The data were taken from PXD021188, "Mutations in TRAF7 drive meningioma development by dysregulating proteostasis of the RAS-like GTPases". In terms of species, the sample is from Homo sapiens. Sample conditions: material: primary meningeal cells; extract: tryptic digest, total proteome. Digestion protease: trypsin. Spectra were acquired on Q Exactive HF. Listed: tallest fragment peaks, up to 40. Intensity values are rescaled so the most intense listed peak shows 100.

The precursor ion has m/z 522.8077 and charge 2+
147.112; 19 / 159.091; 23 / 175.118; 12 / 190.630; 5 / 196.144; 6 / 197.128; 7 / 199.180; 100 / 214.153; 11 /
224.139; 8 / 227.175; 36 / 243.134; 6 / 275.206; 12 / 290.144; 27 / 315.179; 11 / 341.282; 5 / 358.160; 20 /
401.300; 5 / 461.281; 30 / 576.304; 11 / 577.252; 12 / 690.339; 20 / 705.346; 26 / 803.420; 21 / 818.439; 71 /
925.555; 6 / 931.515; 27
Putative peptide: ILIEDWKK
Certainty: almost certain
Mods: none | Elemental formula: C50H81N11O13 | Calculated mass: 1043.6015 Da | Bond coverage: 7 of 7 | Observed mass: 1043.601 Da | Residues the ladder does not order: none
Annotation: 147.112 y1, 275.206 y2, 461.281 y3, 576.304 y4, 705.346 y5, 818.439 y6, 931.515 y7, 227.175 b2, 199.180 a2, 243.134 int. IE, 315.179 int. WK, 358.160 int. IED, 159.091 imm(W)